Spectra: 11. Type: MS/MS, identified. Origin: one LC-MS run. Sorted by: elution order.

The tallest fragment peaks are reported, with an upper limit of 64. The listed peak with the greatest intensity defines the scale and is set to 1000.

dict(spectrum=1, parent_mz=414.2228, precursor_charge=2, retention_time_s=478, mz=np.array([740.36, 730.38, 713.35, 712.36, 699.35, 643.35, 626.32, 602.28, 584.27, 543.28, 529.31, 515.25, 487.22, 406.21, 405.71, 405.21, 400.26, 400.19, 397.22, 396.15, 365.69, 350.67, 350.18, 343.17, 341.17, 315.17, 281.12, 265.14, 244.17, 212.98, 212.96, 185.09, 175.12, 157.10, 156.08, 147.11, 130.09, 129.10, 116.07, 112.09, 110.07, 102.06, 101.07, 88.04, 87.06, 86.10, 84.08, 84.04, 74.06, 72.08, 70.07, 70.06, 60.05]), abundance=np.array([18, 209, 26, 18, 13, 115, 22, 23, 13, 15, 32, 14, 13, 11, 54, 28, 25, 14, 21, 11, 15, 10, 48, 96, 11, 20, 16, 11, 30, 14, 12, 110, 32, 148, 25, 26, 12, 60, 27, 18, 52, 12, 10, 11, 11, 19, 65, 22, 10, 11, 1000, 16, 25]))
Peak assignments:
  147.11 y1
  244.17 y2
  400.26 y3
  529.31 y4
  643.35 y5
  730.38 y6
  365.69 y6(2+)
  185.09 b2
  584.27 b5
  341.17 b6(2+)
  129.10 y1-H2O
  130.09 y1-NH3
  626.32 y5-NH3
  712.36 y6-H2O
  713.35 y6-NH3
  281.12 b3-H2O
  157.10 a2
  405.21 precursor-H2O(2+)
  405.71 precursor-NH3(2+)
  487.22 SNER internal
  60.05 immonium S
  70.07 immonium P
  84.04 immonium E-H2O
  84.08 immonium K-NH3
  87.06 immonium N
  102.06 immonium E
  112.09 immonium R-NH3
Shortlist:
  PSNERPK, probability 99%
Chemical formula: C34H58N12O12
Explained intensity: 79%
Backbone bonds with an ion: 6 of 6
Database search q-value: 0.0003

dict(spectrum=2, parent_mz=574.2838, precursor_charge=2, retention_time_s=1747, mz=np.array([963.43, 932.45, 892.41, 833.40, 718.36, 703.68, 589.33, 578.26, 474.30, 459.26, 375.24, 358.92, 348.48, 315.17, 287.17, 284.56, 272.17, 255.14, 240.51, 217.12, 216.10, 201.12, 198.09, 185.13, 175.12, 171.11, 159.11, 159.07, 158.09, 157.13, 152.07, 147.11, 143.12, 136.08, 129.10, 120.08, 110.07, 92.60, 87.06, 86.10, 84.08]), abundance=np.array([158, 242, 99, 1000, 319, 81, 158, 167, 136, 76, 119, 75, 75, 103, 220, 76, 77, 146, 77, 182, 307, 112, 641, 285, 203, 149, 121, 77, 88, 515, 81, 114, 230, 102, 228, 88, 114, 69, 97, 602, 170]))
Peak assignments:
  175.12 y1
  375.24 y3
  474.30 y4
  589.33 y5
  718.36 y6
  833.40 y7
  932.45 y8
  216.10 b3
  315.17 b4
  158.09 y1-NH3
  198.09 b3-H2O
  287.17 a4
  143.12 AV-CO internal
  159.07 SA internal
  171.11 AV internal
  201.12 VT internal
Shortlist:
  GSAVDEDVVTR, probability 99%
Chemical formula: C46H78N14O20
Explained intensity: 51%
Backbone bonds with an ion: 7 of 10
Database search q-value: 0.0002

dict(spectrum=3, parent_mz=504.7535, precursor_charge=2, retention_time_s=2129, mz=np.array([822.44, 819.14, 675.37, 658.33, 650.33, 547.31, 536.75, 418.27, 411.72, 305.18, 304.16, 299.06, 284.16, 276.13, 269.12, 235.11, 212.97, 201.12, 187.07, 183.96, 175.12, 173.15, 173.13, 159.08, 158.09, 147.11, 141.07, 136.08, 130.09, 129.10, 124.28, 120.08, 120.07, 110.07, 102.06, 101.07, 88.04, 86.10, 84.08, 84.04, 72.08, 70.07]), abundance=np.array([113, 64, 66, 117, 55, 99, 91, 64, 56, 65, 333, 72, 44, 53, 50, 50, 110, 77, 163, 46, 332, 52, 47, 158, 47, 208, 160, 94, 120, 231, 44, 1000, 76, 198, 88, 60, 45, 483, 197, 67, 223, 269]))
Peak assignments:
  147.11 y1
  305.18 y3
  418.27 y4
  547.31 y5
  675.37 y6
  822.44 y7
  411.72 y7(2+)
  187.07 b2
  129.10 y1-H2O
  130.09 y1-NH3
  201.12 y4-NH3(2+)
  658.33 y6-NH3
  159.08 a2
  276.13 FQ internal
  84.04 immonium E-H2O
  84.08 immonium K-NH3
  86.10 immonium L/I
  88.04 immonium D
  101.07 immonium Q
  102.06 immonium E
  120.08 immonium F
Shortlist:
  ADFQELGTK, probability 99%
Chemical formula: C44H69N11O16
Explained intensity: 59%
Backbone bonds with an ion: 6 of 8
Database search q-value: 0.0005

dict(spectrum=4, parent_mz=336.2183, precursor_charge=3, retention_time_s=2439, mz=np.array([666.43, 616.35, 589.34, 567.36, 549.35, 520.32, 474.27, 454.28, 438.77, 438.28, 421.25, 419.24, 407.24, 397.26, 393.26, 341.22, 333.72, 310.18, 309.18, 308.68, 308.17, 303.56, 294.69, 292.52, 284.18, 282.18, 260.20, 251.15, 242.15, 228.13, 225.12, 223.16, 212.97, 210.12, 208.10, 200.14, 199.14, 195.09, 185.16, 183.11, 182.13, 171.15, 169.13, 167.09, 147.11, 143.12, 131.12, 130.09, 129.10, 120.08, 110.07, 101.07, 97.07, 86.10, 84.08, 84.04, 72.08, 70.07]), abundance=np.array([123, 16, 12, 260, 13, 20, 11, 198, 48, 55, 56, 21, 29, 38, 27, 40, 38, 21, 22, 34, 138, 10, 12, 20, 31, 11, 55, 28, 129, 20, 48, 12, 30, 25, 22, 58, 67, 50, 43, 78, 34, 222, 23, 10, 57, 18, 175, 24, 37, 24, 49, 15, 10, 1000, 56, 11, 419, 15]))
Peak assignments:
  147.11 y1
  260.20 y2
  397.26 y3
  454.28 y4
  567.36 y5
  284.18 y5(2+)
  666.43 y6
  333.72 y6(2+)
  242.15 b2
  341.22 b3
  129.10 y1-H2O
  130.09 y1-NH3
  438.77 y8-NH3(2+)
  225.12 b2-NH3
  167.09 GH-CO internal
  171.15 VV-CO internal
  195.09 GH internal
  199.14 VV internal
  200.14 QV-CO internal
  223.16 HL-CO internal
  228.13 QV internal
  251.15 HL internal
  308.17 LGH internal
  407.24 VLGH internal
  421.25 LGHL internal
  72.08 immonium V
  84.04 immonium Q-NH3
  84.08 immonium K-NH3
  86.10 immonium L/I
  101.07 immonium Q
  110.07 immonium H
Shortlist:
  LQVVLGHLK, probability 99%
Chemical formula: C47H83N13O11
Explained intensity: 81%
Backbone bonds with an ion: 7 of 8
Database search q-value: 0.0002

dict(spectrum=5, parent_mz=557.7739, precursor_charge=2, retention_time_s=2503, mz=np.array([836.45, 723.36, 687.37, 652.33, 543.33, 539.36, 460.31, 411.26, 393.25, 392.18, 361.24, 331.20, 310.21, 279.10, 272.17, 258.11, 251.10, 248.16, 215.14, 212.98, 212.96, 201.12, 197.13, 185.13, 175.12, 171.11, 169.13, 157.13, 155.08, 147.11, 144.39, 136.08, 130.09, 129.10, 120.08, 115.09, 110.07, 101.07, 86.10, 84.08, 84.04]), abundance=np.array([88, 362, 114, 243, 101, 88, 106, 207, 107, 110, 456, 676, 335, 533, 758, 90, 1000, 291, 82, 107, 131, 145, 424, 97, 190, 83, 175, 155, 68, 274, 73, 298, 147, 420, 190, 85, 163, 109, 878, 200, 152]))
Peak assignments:
  147.11 y1
  331.20 y3
  652.33 y6
  723.36 y7
  836.45 y8
  279.10 b2
  392.18 b3
  129.10 y1-H2O
  130.09 y1-NH3
  251.10 a2
  157.13 LA-CO internal
  185.13 LA internal
  84.08 immonium K-NH3
  86.10 immonium L/I
  136.08 immonium Y
Shortlist:
  DYLASAYPSK, probability 99%
Chemical formula: C51H75N11O17
Explained intensity: 53%
Backbone bonds with an ion: 5 of 9
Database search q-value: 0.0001

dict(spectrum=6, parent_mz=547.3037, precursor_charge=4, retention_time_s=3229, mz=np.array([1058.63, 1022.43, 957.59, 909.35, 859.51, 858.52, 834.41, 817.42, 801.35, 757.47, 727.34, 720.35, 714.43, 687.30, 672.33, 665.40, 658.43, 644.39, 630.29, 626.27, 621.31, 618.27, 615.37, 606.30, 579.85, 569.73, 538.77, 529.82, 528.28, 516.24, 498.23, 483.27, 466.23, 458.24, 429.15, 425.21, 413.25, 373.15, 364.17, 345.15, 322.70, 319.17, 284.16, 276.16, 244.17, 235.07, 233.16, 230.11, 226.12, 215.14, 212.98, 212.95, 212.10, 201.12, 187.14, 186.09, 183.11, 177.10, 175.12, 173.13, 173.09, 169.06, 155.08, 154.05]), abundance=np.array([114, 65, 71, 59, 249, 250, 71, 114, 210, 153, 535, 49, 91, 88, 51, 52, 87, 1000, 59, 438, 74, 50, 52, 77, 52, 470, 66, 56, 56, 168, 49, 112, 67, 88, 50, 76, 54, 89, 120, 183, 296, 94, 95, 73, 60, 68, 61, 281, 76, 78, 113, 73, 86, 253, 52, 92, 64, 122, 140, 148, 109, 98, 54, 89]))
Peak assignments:
  244.17 y2
  644.39 y5
  322.70 y5(2+)
  757.47 y6
  858.52 y7
  957.59 y8
  1058.63 y9
  529.82 y9(2+)
  665.40 y12(2+)
  186.09 b2
  413.25 b4
  528.28 b5
  672.33 b7
  169.06 b2-NH3
  606.30 b13-H2O(2+)
Shortlist:
  ANKVDGSGQTAVTVTLPFRPK, probability 99%
Chemical formula: C96H160N28O30
Explained intensity: 29%
Backbone bonds with an ion: 11 of 20
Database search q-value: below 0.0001

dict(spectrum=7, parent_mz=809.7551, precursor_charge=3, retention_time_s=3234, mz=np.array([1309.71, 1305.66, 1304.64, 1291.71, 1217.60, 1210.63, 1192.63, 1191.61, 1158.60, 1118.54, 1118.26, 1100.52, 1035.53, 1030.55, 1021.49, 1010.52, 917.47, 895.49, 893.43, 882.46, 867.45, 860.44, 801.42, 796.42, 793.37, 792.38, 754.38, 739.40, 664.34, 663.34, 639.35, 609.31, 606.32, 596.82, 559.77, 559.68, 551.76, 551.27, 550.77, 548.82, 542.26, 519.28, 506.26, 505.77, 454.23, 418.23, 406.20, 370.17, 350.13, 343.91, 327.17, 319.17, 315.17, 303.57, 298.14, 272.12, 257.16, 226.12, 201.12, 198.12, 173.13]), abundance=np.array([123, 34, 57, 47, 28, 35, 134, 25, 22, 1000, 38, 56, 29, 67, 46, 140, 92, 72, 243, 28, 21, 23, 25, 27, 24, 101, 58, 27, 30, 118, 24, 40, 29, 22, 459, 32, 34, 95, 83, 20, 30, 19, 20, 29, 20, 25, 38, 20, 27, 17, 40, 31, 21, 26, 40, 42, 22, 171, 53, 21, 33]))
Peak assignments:
  319.17 y3
  406.20 y4
  519.28 y5
  606.32 y6
  663.34 y7
  792.38 y8
  893.43 y9
  1021.49 y10
  1118.54 y11
  559.77 y11(2+)
  1217.60 y12
  609.31 y12(2+)
  1304.64 y13
  257.16 b3
  739.40 b8
  796.42 b9
  895.49 b10
  1010.52 b11
  505.77 b11(2+)
  1210.63 b13
  1309.71 b14
  1100.52 y11-H2O
  550.77 y11-H2O(2+)
  551.27 y11-NH3(2+)
  1192.63 b13-H2O
  596.82 b13-H2O(2+)
  1291.71 b14-H2O
  173.13 SL-CO internal
  198.12 PQ-CO internal
  201.12 SL internal
  226.12 PQ internal
  272.12 GVD internal
  315.17 GSLG internal
  327.17 PQT internal
  370.17 PQGS internal
Shortlist:
  GAKPQGSLGVDISVPQTEGSISGSR, probability 99%
Chemical formula: C101H171N31O38
Explained intensity: 81%
Backbone bonds with an ion: 16 of 24
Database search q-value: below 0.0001

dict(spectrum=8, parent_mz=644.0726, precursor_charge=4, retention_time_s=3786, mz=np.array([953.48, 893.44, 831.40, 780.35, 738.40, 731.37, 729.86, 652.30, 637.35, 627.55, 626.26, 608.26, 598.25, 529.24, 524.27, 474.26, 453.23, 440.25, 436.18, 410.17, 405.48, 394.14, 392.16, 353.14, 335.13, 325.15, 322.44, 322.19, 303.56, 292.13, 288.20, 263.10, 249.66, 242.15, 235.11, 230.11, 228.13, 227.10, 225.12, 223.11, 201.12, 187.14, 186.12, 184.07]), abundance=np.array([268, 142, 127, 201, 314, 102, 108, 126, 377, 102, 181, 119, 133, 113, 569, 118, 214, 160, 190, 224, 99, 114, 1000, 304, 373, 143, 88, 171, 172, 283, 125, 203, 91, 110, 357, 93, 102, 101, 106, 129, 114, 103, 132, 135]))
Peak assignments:
  322.19 y2
  453.23 y3
  524.27 y4
  637.35 y5
  738.40 y6
  953.48 y8
  242.15 b2
  225.12 b2-NH3
Shortlist:
  LQGPEENAAKPEQVESQTLAMFR, probability 90%
Chemical formula: C110H177N31O38S
Explained intensity: 25%
Backbone bonds with an ion: 7 of 22
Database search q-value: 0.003

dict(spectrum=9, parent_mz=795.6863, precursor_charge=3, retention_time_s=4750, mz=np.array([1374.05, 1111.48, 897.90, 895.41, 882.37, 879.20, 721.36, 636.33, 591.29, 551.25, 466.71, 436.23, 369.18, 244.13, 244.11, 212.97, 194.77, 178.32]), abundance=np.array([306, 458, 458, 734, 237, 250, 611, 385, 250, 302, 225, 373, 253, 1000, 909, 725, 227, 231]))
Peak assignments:
  436.23 y3
  551.25 y4
  721.36 y6
  895.41 y7
  1111.48 y9
  897.90 y16(2+)
  244.11 b2
  591.29 b5
Shortlist:
  GWVFTPGVDDAESEC[+71.0371]GLDNFR, probability 90%
Chemical formula: C104H149N27O36S
Explained intensity: 52%
Backbone bonds with an ion: 7 of 20
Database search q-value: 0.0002

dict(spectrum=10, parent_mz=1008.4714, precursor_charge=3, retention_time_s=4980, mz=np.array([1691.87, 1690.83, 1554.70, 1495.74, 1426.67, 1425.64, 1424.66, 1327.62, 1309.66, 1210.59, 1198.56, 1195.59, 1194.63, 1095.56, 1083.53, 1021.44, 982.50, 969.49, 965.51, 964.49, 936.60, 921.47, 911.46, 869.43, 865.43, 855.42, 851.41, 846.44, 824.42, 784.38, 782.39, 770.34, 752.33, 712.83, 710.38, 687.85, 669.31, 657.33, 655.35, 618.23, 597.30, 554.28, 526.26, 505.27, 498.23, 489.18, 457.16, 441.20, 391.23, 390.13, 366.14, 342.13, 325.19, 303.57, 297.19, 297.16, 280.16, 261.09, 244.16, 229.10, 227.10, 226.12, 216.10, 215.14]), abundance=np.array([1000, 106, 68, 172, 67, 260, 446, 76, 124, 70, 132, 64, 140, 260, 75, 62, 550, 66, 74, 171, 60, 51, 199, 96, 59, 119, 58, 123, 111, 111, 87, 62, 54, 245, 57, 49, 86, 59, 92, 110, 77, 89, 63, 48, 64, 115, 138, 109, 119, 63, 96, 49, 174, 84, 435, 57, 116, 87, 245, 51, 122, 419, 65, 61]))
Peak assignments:
  244.16 y2
  391.23 y3
  655.35 y5
  784.38 y6
  855.42 y7
  1083.53 y9
  1198.56 y10
  1424.66 y12
  712.83 y12(2+)
  1021.44 y17(2+)
  554.28 b5
  782.39 b7
  982.50 b9
  1210.59 b11
  865.43 b8-H2O
  964.49 b9-H2O
  390.13 MEE internal
  441.20 PEVD internal
  457.16 PEDD internal
  489.18 PMME internal
  618.23 PMMEE internal
  669.31 PEVDLD internal
Shortlist:
  LPEVDLDTVPMMEEPEDDLAEYTFPK, probability 90%
Chemical formula: C134H203N27O48S2
Explained intensity: 37%
Backbone bonds with an ion: 12 of 25
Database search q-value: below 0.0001
Likely also present: GPAVPVWDVLASGYVSAATR/2 at m/z 1008.53, with b3 226.12, b4 325.19, y5 505.27, y8 824.42, y9 911.46, y16 1691.87

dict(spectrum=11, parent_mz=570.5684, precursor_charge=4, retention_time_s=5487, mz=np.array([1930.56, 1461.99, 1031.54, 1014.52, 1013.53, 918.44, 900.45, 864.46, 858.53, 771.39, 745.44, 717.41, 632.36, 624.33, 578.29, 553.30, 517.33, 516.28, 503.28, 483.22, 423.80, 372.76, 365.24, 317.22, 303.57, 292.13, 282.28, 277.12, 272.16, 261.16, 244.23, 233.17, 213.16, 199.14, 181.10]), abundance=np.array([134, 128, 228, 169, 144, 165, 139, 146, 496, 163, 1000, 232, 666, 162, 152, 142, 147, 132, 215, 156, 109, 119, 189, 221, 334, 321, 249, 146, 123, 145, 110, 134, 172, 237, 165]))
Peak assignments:
  317.22 y3
  517.33 y5
  632.36 y6
  745.44 y7
  858.53 y8
  717.41 y19(3+)
  771.39 b7
  918.44 b8
  1031.54 b9
  516.28 b9(2+)
  553.30 b5-H2O
  624.33 b6-H2O
  900.45 b8-H2O
  1013.53 b9-H2O
  1014.52 b9-NH3
  213.16 VL internal
  233.17 FL-CO internal
  261.16 FL internal
  277.12 EF internal
  292.13 YQ internal
Shortlist:
  EVKDVAEFLYQVLLDSIGLK, probability 90%
Chemical formula: C106H171N23O32
Explained intensity: 67%
Backbone bonds with an ion: 9 of 19
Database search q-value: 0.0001

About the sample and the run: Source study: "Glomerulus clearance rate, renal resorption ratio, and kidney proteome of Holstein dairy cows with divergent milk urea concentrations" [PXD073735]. Source organism: Bos taurus. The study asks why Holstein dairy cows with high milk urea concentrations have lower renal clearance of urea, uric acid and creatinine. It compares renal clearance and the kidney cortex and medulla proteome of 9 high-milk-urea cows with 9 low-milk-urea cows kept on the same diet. Experimental condition: strain: German Holstein; material: kidney cortex and medulla; medium: total mixed ration, 15% crude protein. Proteolysis was carried out with trypsin. For these measurements the instrument was Q Exactive HF.